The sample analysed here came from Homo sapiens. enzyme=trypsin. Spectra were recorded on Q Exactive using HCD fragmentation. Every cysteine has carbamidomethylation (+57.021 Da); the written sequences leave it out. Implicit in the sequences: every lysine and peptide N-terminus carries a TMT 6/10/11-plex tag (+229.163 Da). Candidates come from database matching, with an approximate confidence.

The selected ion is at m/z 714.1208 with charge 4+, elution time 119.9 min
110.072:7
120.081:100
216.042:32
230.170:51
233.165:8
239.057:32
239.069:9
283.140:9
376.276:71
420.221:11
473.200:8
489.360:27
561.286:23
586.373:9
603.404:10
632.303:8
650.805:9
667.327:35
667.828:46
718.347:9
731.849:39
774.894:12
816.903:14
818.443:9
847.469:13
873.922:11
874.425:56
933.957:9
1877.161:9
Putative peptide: Y(ph)LPRPANPDEIGNFIDENLK [99%]
Modifications: phosphorylation on Y1; Molecular formula: C120[13C]8H200N29[15N]2O40P; Calculated monoisotopic mass: 2852.4516 Da; Precursor mass error: +0.9 ppm; Share of listed intensity explained: 74%; Cleavages seen: 11 of 19; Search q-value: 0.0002; From protein: Cadherin-1 (CDH1, P12830); Location: 797-816; Taxon: Homo sapiens; Observed mass: 2852.454 Da; Stretches of unproven order: L2-R4, P5-N7, P8-D9, I11-G12, F14-I15, D16-E17
Peak annotations: 120.08 is imm(F); 216.04 is imm(Y(ph)); 230.17 is cleaved tag; 283.14 is internal-PAN; 376.28 is y1; 420.22 is b4 2+; 473.20 is b1; 489.36 is y2; 561.29 is b7 2+; 586.37 is y3-NH3; 603.40 is y3; 667.33 is b9 2+; 667.83 is b9 2+ M+1; 731.85 is b10 2+; 816.90 is b12 2+; 847.47 is y5; 873.92 is b13 2+